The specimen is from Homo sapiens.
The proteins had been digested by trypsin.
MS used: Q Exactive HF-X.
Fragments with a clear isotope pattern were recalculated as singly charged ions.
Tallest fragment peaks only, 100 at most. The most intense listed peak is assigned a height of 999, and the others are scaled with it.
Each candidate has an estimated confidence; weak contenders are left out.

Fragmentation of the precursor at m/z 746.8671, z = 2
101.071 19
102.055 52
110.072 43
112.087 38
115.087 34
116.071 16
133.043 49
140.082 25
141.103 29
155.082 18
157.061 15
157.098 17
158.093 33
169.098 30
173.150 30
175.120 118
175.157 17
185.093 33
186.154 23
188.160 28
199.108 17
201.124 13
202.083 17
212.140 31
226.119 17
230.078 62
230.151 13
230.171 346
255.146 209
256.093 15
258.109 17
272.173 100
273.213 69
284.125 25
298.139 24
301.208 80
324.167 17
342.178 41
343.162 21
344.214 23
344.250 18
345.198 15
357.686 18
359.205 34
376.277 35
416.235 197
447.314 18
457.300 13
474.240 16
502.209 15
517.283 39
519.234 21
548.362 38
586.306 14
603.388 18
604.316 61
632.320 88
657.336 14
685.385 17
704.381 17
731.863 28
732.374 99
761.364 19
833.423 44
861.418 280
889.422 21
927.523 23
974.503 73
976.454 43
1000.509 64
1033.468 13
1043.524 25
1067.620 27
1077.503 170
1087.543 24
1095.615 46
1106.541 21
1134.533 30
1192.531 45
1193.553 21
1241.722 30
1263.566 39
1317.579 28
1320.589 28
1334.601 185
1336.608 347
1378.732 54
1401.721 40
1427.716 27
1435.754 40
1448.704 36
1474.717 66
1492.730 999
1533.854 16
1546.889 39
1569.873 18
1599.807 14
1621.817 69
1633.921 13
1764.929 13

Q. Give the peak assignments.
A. immonium Q = 101.071; immonium E = 102.055; immonium R-NH3 = 112.087; immonium C(cam) = 133.043; y1-NH3 = 158.093; y1 = 175.120; tag ion = 230.171; y2-NH3 = 255.146; y2 = 272.173; a1 = 273.213; b1 = 301.208; y3-NH3 = 342.178; y3 = 359.205; b2 = 416.235; y4-NH3 = 502.209; b3 = 517.283; y4 = 519.234; b4-H2O = 586.306; b4 = 604.316; y5 = 632.320; a5 = 704.381; b5 = 732.374; y6 = 761.364; a6 = 833.423; b6 = 861.418; y7 = 889.422; b7 = 974.503; y8 = 976.454; y9 = 1077.503; a8 = 1106.541; b8 = 1134.533; y10 = 1192.531; prec = 1492.730

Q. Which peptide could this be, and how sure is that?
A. [+229.1629]-ADTSQEIC[+57.0215]SPR (high)

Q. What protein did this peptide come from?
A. Nuclear pore complex protein Nup98-Nup96 (NUP98, P52948), residues 1020 to 1030.

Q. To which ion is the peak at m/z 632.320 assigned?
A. The annotation at m/z 632.320 is y5, which stands for the last 5 residues (ICSPR), charge 1+.

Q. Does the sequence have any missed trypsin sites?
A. The peptide contains none.

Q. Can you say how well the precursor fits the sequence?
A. Using the theoretical m/z of 746.8668, one obtains an error of +0.4 ppm.